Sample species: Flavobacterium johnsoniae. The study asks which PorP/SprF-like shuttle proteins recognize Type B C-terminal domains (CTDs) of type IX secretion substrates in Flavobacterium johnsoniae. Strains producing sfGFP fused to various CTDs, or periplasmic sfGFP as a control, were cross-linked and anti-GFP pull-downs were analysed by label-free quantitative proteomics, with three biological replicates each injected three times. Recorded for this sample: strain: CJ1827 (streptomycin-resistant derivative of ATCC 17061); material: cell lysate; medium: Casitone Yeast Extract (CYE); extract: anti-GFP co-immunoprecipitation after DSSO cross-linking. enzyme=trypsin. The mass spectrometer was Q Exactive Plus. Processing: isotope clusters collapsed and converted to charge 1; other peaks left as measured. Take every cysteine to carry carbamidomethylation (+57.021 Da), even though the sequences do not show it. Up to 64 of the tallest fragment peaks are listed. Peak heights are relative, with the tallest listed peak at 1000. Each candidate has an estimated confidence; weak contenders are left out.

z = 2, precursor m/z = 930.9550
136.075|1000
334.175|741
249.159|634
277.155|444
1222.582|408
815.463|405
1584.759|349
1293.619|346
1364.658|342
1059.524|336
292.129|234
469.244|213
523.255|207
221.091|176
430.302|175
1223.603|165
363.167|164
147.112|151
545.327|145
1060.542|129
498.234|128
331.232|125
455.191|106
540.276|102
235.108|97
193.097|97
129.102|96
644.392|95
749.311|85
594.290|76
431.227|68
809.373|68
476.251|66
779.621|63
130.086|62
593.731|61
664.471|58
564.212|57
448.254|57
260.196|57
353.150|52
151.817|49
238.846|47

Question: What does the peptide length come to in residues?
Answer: Residues: 17.

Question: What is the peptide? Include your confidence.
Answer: YLGYAAYEN[Deamidated]GNVDVAIK, probability 98%

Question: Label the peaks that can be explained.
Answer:
129.102: y1-H2O
130.086: y1-NH3
136.075: imm(Y)
147.112: y1
193.097: int(GY-CO)
221.091: int(GY)
235.108: int(YA)
249.159: a2
260.196: y2
277.155: b2
292.129: int(GYA)
331.232: y3
334.175: b3
363.167: int(GYAA)
430.302: y4
545.327: y5
644.392: y6
815.463: y8
1059.524: y10
1222.582: y11
1293.619: y12
1364.658: y13
1584.759: y15